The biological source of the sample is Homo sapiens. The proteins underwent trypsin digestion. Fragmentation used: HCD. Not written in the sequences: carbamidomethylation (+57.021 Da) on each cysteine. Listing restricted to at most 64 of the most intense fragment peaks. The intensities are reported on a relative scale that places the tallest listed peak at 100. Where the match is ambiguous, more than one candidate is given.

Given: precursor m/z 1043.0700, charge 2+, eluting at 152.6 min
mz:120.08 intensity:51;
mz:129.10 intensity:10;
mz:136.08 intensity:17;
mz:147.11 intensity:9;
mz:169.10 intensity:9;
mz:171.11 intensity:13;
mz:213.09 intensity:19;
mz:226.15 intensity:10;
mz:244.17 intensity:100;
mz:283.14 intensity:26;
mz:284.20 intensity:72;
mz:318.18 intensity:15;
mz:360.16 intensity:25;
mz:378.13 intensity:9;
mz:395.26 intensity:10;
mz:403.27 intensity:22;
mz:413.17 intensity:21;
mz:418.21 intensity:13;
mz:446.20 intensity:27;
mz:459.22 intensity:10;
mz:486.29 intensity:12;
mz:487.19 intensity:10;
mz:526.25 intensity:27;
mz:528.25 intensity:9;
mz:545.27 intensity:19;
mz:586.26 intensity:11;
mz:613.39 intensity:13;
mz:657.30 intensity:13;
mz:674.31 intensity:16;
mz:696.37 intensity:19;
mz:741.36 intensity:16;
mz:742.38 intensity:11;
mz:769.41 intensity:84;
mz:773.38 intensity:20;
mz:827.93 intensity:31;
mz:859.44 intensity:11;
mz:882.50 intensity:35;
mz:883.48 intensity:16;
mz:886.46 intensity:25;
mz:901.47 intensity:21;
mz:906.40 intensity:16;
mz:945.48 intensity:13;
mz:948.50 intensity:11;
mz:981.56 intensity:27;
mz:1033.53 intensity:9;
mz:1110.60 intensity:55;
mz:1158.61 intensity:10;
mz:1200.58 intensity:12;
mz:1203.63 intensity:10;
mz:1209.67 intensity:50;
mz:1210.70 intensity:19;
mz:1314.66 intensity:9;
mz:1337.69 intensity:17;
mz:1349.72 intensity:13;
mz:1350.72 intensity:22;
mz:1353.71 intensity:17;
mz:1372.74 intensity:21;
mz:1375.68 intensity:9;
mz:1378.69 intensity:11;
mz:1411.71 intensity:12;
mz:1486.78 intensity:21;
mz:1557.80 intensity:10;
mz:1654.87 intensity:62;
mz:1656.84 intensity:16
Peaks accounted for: 147.11 = y1 +K, 244.17 = y2 +P, 486.29 = y4 +EI, 769.41 = y7 +PAD, 882.50 = y8 +L, 981.56 = y9 +V, 1110.60 = y10 +E, 1209.67 = y11 +V, 1372.74 = y12 +Y, 1486.78 = y13 +N, 1557.80 = y14 +A, 1654.87 = y15 +P, 827.93 = y15(2+), 901.47 = y16(2+) +F, 171.11 = b2 +LG, 284.20 = b3 +I, 1203.63 = b11, 129.10 = y1-18, 226.15 = y2-18, 696.37 = b7-17, 859.44 = b8-17, 169.10 = internal PA, 283.14 = internal PAN, 318.18 = internal GIF, 413.17 = internal PADE, 446.20 = internal PANY, 526.25 = internal PADEI, 545.27 = internal PANYV, 674.31 = internal PANYVE, 120.08 = imm F, 136.08 = imm Y
Best hit: LGIFPANYVEVLPADEIPK
Confidence in the match: 0.99
Mods: none; Bond coverage: 14 of 18; From protein: Vinexin (SORBS3, O60504); Organism: Homo sapiens; Observed mass: 2084.125 Da